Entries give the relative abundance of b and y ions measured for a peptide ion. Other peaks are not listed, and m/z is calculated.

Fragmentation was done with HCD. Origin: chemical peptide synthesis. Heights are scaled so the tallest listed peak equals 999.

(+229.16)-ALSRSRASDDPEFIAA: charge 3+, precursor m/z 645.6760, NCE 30
161.092 90 y2
587.331 200 b9^2
644.844 999 b10^2
647.340 100 y6
757.892 140 b12^2
831.426 220 b13^2
887.968 70 b14^2
923.486 10 b15^2

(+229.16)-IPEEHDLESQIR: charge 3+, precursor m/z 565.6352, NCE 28
175.119 90 y1
288.203 20 y2
343.254 170 b1
416.262 30 y3
418.229 430 b5^2
475.743 999 b6^2
499.257 300 y8^2
503.294 220 y4
532.285 210 b7^2
563.778 280 y9^2
569.350 370 b3
596.806 190 b8^2
632.336 290 y5
640.322 40 b9^2
676.826 100 y11^2
698.392 390 b4
704.351 40 b10^2
745.420 330 y6
760.893 10 b11^2
860.447 410 y7
997.506 30 y8

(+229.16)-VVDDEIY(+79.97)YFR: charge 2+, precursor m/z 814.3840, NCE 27
175.119 470 y1
322.187 100 y2
329.239 789 b1
428.307 380 b2
485.251 70 y3
543.334 999 b3
658.361 789 b4
728.280 110 y4
787.404 260 b5
841.364 280 y5
900.488 220 b6
970.407 220 y6
1085.434 669 y7
1143.517 210 b7
1200.461 240 y8
1299.529 450 y9
1306.581 180 b8
1453.649 230 b9

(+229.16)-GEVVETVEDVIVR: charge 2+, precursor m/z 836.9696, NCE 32
175.119 450 y1
274.187 50 y2
287.192 100 b1
387.271 70 y3
416.234 430 b2
486.340 999 y4
515.303 350 b3
601.367 180 y5
614.371 310 b4
730.409 50 y6
743.414 300 b5
829.478 80 y7
844.461 200 b6
930.525 190 y8
943.530 120 b7
1059.568 190 y9
1072.572 130 b8
1158.636 230 y10
1187.599 719 b9
1257.705 150 y11
1286.668 180 b10
1386.747 50 y12
1399.752 110 b11
1498.820 100 b12

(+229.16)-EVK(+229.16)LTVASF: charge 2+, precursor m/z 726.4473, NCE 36
166.086 60 y1
253.118 80 y2
324.155 10 y3
359.213 150 b1
458.281 100 b2
464.815 240 b4^2
515.339 999 b5^2
564.873 819 b6^2
600.392 849 b7^2
643.908 380 b8^2
815.539 60 b3
928.623 70 b4
994.613 80 y7
1029.671 70 b5
1093.682 70 y8
1128.739 50 b6
1199.776 20 b7

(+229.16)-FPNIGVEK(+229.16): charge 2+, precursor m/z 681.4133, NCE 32
376.276 200 y1
377.239 899 b1
474.291 20 b2
493.298 90 y7^2
505.318 180 y2
588.334 100 b3
604.387 70 y3
661.408 360 y4
701.418 100 b4
758.440 50 b5
774.492 120 y5
857.508 50 b6
888.535 70 y6
985.588 999 y7

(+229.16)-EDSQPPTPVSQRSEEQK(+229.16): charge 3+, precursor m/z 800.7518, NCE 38
359.213 300 b1
376.276 260 y1
474.240 999 b2
504.334 180 y2
561.272 490 b3
610.825 30 y8^2
633.377 120 y3
689.330 949 b4
708.886 120 y10^2
759.410 30 y11^2
762.419 90 y4
786.383 120 b5
807.936 80 y12^2
849.452 200 y5
856.462 260 y13^2
884.439 30 b14^2
964.008 30 y15^2
984.484 90 b7
1133.611 20 y7
1180.605 40 b9
1220.643 50 y8
1416.764 120 y10
1614.865 50 y12
1711.918 70 y13

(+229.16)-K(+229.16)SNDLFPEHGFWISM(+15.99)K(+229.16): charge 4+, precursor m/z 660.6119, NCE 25
305.675 32 y3^2
362.217 32 y4^2
376.276 159 y1
452.269 143 b4^2
455.257 111 y5^2
509.617 206 b9^3
523.311 143 y2
528.624 602 b10^3
557.302 48 y7^2
577.647 840 b11^3
582.345 127 b6^2
610.343 840 y3
625.831 48 y8^2
639.674 999 b12^3
677.368 904 b13^3
695.393 254 b8^2
706.379 222 b14^3
723.427 380 y4
755.391 95 b15^3
763.922 206 b9^2
792.433 127 b10^2
865.967 159 b11^2
868.955 48 y12^2
909.507 238 y5
959.007 48 b12^2
1015.549 32 b13^2
1056.575 48 y6
1113.596 79 y7
1163.682 48 b6

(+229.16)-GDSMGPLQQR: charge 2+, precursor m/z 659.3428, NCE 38
175.119 689 y1
287.192 110 b1
303.178 130 y2
402.219 869 b2
431.236 80 y3
489.251 260 b3
544.320 30 y4
620.291 310 b4
641.373 130 y5
677.313 999 b5
698.394 220 y6
774.365 90 b6
829.435 100 y7
887.449 330 b7
916.467 639 y8
1015.508 160 b8
1031.494 60 y9
1143.567 100 b9

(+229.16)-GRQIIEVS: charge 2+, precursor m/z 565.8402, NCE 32
106.050 30 y1
205.118 70 y2
334.161 10 y3
342.721 70 b4^2
399.263 100 b5^2
443.293 30 b2
463.785 999 b6^2
513.319 509 b7^2
571.351 10 b3
684.435 10 b4
797.519 30 b5
926.562 110 b6